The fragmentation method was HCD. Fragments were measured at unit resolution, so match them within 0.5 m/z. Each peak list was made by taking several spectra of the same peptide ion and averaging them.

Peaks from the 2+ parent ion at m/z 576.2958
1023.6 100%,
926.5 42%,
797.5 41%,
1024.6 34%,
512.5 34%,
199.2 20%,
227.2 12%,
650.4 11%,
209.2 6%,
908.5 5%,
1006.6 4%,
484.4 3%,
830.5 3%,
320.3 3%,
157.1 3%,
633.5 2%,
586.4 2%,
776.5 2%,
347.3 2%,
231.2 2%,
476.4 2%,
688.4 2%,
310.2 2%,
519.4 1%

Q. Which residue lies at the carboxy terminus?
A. The residue is arginine (R).

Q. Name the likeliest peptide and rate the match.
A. KPEFDNVFR - 0.99

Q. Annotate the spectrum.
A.
y1-H2O 157.1
b2-NH3 209.2
b4-H2O 484.4
y8^2 512.5
y5-NH3 633.5
y5 650.4
y6 797.5
b7 830.5
y7-H2O 908.5
y7 926.5
y8-NH3 1006.6
y8 1023.6
y8 M+1 1024.6

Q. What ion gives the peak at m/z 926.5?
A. The ion y7 accounts for m/z 926.5: the last 7 residues (EFDNVFR), charge 1+.

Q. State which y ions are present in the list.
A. y5, y6, y7 and y8.

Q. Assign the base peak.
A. The ion observed at m/z 1023.6 is y8. It represents the last 8 residues (PEFDNVFR), charge 1+.

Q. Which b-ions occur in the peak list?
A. b7.